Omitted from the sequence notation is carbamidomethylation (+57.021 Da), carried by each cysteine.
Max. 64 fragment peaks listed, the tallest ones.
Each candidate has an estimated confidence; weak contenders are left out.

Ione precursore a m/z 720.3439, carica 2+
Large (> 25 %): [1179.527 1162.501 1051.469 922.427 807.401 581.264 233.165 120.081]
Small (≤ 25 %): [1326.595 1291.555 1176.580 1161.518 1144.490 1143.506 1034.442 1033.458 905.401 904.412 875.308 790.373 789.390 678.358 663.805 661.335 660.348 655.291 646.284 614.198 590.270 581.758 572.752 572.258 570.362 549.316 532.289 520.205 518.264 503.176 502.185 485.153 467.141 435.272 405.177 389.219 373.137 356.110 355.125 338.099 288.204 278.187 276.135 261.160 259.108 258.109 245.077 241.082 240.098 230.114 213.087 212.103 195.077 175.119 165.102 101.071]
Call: IFQEDEENFLR
Chance of being right: 99%
Formula: C64H94N16O22 | Calculated mass: 1438.6729 Da | Error: +0.3 ppm | Cleavages seen: 10 of 10 | Species: Pisum sativum | Order not shown by the fragments: none
Annotation:
| m/z | ion |
|---|---|
| 101.071 | imm Q |
| 120.081 | imm F |
| 175.119 | y1 |
| 230.114 | internal QE-CO |
| 233.165 | a2 |
| 240.098 | internal QE-H2O |
| 245.077 | internal ED |
| 258.109 | internal QE |
| 261.160 | b2 |
| 276.135 | internal FQ |
| 288.204 | y2 |
| 355.125 | internal QED-H2O |
| 373.137 | internal QED |
| 389.219 | b3 |
| 405.177 | internal FQE |
| 435.272 | y3 |
| 518.264 | b4 |
| 520.205 | internal FQED |
| 532.289 | y4-NH3 |
| 549.316 | y4 |
| 581.264 | y9-H2O²⁺ |
| 581.758 | y9-NH3²⁺ |
| 590.270 | y9²⁺ |
| 655.291 | y10-NH3²⁺ |
| 660.348 | y5-H2O |
| 661.335 | y5-NH3 |
| 663.805 | y10²⁺ |
| 678.358 | y5 |
| 789.390 | y6-H2O |
| 790.373 | y6-NH3 |
| 807.401 | y6 |
| 904.412 | y7-H2O |
| 905.401 | y7-NH3 |
| 922.427 | y7 |
| 1033.458 | y8-H2O |
| 1034.442 | y8-NH3 |
| 1051.469 | y8 |
| 1161.518 | y9-H2O |
| 1162.501 | y9-NH3 |
| 1179.527 | y9 |
| 1326.595 | y10 |

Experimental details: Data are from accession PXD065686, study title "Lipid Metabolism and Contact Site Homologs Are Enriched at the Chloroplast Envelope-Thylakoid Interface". Organism: Lathyrus oleraceus. Experimental condition: material: chloroplast membrane fraction; extract: sucrose gradient membrane fraction, in-gel tryptic digest. Peptides were produced with trypsin as the protease. Instrument used: Orbitrap Eclipse.